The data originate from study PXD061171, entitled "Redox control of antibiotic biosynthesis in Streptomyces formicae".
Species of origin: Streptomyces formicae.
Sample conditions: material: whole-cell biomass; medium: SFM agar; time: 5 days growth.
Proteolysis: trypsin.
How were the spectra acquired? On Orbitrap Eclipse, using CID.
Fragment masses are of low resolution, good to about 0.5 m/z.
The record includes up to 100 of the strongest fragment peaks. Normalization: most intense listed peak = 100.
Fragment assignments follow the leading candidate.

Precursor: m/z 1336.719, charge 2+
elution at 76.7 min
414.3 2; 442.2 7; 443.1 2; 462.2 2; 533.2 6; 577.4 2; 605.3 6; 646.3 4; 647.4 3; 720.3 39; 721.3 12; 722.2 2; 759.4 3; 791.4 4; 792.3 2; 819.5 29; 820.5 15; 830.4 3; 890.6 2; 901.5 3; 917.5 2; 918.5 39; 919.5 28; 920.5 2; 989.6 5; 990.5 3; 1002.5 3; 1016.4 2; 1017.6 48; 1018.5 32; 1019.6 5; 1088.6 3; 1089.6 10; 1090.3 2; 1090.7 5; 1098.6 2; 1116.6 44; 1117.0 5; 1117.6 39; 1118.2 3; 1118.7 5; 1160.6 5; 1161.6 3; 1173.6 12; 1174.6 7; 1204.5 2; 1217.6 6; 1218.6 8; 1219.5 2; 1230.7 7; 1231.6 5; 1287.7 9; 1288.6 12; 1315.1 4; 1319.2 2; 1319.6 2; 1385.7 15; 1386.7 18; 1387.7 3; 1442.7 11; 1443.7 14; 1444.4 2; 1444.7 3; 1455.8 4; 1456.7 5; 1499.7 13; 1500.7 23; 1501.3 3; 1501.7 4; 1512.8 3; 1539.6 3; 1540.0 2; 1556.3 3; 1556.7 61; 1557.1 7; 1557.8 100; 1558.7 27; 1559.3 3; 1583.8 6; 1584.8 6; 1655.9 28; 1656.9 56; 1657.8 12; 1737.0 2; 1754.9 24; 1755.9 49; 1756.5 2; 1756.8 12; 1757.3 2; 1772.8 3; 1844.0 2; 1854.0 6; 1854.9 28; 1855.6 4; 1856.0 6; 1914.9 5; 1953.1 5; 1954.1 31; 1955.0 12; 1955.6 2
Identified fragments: [(414.3, "a1"), (442.2, "b1"), (443.1, "b1 iso1"), (462.2, "y4"), (533.2, "y5"), (577.4, "a2"), (605.3, "b2"), (646.3, "y6"), (720.3, "b3"), (721.3, "b3 iso1"), (759.4, "y7"), (791.4, "a4"), (819.5, "b4"), (820.5, "b4 iso1"), (830.4, "y8"), (901.5, "y9"), (918.5, "b5"), (919.5, "b5 iso1"), (989.6, "a6"), (1002.5, "y10"), (1017.6, "b6"), (1018.5, "b6 iso1"), (1088.6, "a7"), (1089.6, "y11"), (1098.6, "b7-18"), (1116.6, "b7"), (1160.6, "y12"), (1161.6, "y12 iso1"), (1173.6, "b8"), (1174.6, "b8 iso1"), (1217.6, "y13"), (1230.7, "b9"), (1231.6, "b9 iso1"), (1287.7, "b10"), (1288.6, "y14"), (1385.7, "y15"), (1442.7, "y16"), (1455.8, "b12"), (1499.7, "y17"), (1512.8, "b13"), (1539.6, "y18-17"), (1556.7, "y18"), (1583.8, "b14"), (1584.8, "b14 iso1"), (1655.9, "y19"), (1737.0, "y20-18"), (1754.9, "y20"), (1854.0, "y21"), (1953.1, "y22")]
Best hit: (tmtpro)-HYDVVVVGGGPAGASTAALLATEGR
Certainty: very strong
Alternatives: none
Modified residues: a TMTpro tag on the N-terminus | Cleavages seen: 21 of 24 | Taxon: Streptomyces formicae | Observed mass: 2671.423 Da